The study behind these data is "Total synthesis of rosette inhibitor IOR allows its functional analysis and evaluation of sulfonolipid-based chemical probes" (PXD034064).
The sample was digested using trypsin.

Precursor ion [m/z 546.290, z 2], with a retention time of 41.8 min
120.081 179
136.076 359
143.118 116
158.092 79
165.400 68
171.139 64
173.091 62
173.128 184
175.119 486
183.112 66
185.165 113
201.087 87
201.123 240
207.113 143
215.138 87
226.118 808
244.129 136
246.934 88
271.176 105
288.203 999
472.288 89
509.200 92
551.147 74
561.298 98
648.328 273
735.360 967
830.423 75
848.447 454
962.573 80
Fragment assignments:
175.119,y1 +R
288.203,y2 +L
561.298,y5 +SAD
648.328,y6 +S
735.360,y7 +S
848.447,y8 +L
244.129,b3 +GSV
158.092,y1-NH3
271.176,y2-NH3
226.118,b3-H2O
173.128,int LS-CO
183.112,int LS-H2O
201.123,int LS
Top candidate: GSVLSSSADLR
P(correct): 0.99
PTMs: none
Chemical formula: C44H78N14O18
Explained intensity: 73%
Backbone bonds with an ion: 6 of 10
Precursor neutral mass: 1090.565 Da